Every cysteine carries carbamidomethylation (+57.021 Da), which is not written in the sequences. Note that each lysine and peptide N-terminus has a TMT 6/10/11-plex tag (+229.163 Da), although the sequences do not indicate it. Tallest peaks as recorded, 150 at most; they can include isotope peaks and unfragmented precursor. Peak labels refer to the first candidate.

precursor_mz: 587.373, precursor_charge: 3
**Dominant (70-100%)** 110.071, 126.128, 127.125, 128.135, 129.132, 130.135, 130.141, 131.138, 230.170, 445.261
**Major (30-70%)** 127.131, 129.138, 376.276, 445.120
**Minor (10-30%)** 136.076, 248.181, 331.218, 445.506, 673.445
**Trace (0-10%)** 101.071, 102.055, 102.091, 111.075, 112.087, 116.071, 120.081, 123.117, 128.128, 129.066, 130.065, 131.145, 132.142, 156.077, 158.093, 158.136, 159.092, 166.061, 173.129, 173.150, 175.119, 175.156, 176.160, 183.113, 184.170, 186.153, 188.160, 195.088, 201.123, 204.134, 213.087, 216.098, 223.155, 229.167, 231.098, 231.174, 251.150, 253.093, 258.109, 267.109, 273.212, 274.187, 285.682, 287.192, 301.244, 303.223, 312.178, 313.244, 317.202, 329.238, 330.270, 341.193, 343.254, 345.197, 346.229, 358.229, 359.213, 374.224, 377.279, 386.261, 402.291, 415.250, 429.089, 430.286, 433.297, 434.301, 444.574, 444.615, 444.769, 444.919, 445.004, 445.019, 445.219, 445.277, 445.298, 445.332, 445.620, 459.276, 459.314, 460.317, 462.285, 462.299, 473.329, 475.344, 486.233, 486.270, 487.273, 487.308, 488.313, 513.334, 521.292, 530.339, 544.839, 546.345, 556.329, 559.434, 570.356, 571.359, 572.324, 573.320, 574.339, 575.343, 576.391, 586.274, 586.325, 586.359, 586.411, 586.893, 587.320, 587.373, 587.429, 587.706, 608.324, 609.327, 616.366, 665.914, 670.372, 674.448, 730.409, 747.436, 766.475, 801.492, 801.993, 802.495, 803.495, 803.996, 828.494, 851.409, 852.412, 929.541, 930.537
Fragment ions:
230.170  whole tag
131.138  tag reporter
127.125  tag reporter
130.135  tag reporter
129.132  tag reporter
130.141  tag reporter
126.128  tag reporter
128.135  tag reporter
127.131  tag reporter
129.138  tag reporter
376.276  y1
673.445  y4
331.218  b1
430.286  b2
128.128  tag reporter
231.174  whole tag isotope
730.409  b4
674.448  y4 isotope
377.279  y1 isotope
159.092  imm(W)
303.223  a1
402.291  a2
587.373  precursor^3+
475.344  y2
576.391  y3
616.366  b3
131.145  tag reporter
587.706  precursor^3+ isotope
665.914  y7^2+
132.142  tag reporter isotope
Likeliest peptide: TVWNKPTVK
Confidence: 90%
Modified residues: only the fixed ones | Molecular formula: C74[13C]12H141N16[15N]3O19 | Theoretical neutral mass: 1759.0965 Da | Share of listed intensity explained: 59% | Backbone bonds with an ion: 8 of 8 | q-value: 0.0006 | Protein: Prosaposin (PSAP, P07602) | Protein positions: 51-59 | Species: Homo sapiens | Observed mass: 1759.097 Da | Cleavage: one end was not made by the enzyme

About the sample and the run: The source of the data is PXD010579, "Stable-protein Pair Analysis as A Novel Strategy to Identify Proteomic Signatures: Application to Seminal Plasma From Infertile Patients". This one is from Homo sapiens. The sample: material: seminal plasma. Protease used: trypsin. Data were collected with HCD fragmentation on LTQ Orbitrap Velos.